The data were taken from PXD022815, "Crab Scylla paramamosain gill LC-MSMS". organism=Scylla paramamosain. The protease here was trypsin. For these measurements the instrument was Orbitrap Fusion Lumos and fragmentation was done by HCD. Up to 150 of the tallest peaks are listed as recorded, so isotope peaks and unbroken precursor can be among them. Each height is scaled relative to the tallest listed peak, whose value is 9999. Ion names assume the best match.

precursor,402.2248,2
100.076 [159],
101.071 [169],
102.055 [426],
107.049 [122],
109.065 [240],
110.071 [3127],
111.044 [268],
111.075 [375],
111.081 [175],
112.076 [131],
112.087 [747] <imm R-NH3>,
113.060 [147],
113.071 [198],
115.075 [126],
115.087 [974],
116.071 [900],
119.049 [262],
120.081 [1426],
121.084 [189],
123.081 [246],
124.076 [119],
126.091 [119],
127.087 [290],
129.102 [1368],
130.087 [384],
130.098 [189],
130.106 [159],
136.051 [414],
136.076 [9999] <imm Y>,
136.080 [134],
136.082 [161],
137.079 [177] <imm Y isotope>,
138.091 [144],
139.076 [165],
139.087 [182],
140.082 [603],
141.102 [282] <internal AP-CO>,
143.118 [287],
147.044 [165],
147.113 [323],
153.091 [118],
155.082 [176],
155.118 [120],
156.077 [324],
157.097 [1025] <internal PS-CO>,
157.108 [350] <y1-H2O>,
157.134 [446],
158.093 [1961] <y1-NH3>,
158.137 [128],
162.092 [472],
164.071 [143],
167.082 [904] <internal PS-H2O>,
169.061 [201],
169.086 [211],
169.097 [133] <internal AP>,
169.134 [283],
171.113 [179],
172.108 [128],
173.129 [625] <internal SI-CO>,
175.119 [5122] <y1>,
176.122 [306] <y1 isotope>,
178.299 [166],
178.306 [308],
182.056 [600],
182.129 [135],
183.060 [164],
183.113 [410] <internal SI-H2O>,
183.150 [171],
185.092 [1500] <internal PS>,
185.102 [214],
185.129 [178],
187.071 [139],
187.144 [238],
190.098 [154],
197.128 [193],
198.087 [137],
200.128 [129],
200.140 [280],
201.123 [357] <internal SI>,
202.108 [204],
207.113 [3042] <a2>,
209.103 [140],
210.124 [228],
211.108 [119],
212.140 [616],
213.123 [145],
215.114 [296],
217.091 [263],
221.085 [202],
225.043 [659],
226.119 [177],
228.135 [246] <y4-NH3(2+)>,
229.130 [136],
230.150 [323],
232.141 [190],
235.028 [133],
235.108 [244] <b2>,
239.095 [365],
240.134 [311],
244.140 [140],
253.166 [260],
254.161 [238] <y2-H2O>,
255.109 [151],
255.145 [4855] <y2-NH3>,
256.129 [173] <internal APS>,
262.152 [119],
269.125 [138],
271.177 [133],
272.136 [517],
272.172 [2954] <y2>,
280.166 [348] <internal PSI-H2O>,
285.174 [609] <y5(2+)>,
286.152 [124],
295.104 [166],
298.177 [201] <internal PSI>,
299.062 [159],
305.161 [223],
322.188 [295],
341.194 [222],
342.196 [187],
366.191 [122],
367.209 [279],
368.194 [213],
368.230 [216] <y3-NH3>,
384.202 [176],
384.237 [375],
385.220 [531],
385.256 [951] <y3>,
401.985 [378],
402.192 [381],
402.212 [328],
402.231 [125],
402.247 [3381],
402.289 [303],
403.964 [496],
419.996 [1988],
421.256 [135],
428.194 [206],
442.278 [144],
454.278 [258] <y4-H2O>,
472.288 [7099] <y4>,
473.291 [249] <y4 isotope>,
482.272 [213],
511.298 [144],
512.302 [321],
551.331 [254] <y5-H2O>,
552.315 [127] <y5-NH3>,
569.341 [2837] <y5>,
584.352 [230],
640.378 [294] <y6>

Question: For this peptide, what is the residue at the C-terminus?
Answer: Arginine, symbol R.

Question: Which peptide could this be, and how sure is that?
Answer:
- YAPSIPR - 99%

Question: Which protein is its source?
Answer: Malate dehydrogenase (O3P69_013232, A0AAW0TZ56), residues 143 to 149.

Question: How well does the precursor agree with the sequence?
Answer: m/z calculated: 402.2241. Resulting error: +1.6 ppm.

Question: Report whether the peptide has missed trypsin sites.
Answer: No missed sites.